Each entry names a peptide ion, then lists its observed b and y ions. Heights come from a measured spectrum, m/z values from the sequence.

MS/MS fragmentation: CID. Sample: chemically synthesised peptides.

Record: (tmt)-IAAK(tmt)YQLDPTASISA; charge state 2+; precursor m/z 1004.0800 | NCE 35
343.254 10 b1
414.291 10 b2
485.328 10 b3
623.900 50 b7²⁺
646.341 70 y7
681.413 999 b8²⁺
729.940 10 b9²⁺
780.464 90 b10²⁺
815.982 160 b11²⁺
842.586 60 b4
859.498 270 b12²⁺
916.040 110 b13²⁺
959.556 220 b14²⁺
1133.708 50 b6
1246.792 70 b7
1361.819 280 b8
1664.906 10 y14

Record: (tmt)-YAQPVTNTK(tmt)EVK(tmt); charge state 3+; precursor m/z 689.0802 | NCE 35
302.697 20 y3²⁺
376.276 150 y1
393.234 210 b1
464.271 180 b2
475.344 170 y2
481.326 110 y4²⁺
531.850 80 y5²⁺
588.871 140 y6²⁺
592.329 579 b3
604.387 120 y3
639.395 160 y7²⁺
731.427 190 b9²⁺
737.456 999 y9²⁺
788.450 70 b5
795.948 290 b10²⁺
801.485 80 y10²⁺
837.004 480 y11²⁺
845.482 240 b11²⁺
889.498 50 b6
961.645 30 y4
1003.541 40 b7
1062.692 20 y5
1104.589 20 b8
1176.735 40 y6
1277.783 20 y7
1473.904 40 y9

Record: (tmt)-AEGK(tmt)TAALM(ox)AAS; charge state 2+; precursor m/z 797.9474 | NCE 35
301.207 30 b1
430.250 70 b2
508.811 100 b6²⁺
544.329 160 b7²⁺
583.326 40 y10²⁺
600.871 519 b8²⁺
674.389 549 b9²⁺
709.908 460 b10²⁺
745.426 999 b11²⁺
751.365 20 y8
844.529 30 b4
945.577 20 b5
1016.614 50 b6
1087.651 70 b7
1165.645 50 y10
1200.735 60 b8
1294.687 20 y11

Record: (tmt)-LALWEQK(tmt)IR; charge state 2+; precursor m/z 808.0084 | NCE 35
288.203 40 y2
343.254 619 b1
387.263 60 y4²⁺
414.291 899 b2
451.785 20 y5²⁺
527.375 799 b3
544.824 80 y6²⁺
601.366 70 y7²⁺
636.885 190 y8²⁺
645.461 160 y3
664.411 480 b7²⁺
713.455 410 b4
720.953 549 b8²⁺
773.519 959 y4
842.497 719 b5
902.562 539 y5
970.556 140 b6
1088.641 999 y6
1201.725 579 y7
1272.763 909 y8
1327.814 180 b7
1440.898 400 b8

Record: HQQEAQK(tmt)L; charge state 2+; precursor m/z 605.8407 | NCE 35
266.125 288 b2
361.664 269 b6²⁺
394.183 77 b3
473.282 96 y6²⁺
489.360 480 y2
523.226 403 b4
537.311 192 y7²⁺
540.293 884 b7²⁺
594.263 269 b5
617.418 154 y3
688.456 519 y4
722.322 96 b6
817.498 442 y5
945.557 999 y6
1073.615 96 y7

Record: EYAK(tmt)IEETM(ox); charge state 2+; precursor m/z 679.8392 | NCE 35
267.101 569 y2
293.113 20 b2
361.208 30 b4²⁺
364.150 40 b3
396.144 210 y3
417.750 20 b5²⁺
482.271 20 b6²⁺
498.268 80 y6²⁺
525.186 420 y4
533.786 310 y7²⁺
546.792 60 b7²⁺
597.316 999 b8²⁺
615.318 230 y8²⁺
638.270 639 y5
721.408 300 b4
834.492 470 b5
963.535 490 b6
995.528 110 y6
1066.565 80 y7
1092.578 659 b7
1193.625 330 b8

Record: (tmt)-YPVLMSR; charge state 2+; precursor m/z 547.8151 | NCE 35
175.119 50 y1
262.151 10 y2
393.234 370 b1
490.286 20 b2
506.276 20 y4
589.355 120 b3
605.344 20 y5
702.439 999 b4
833.479 150 b5
920.511 80 b6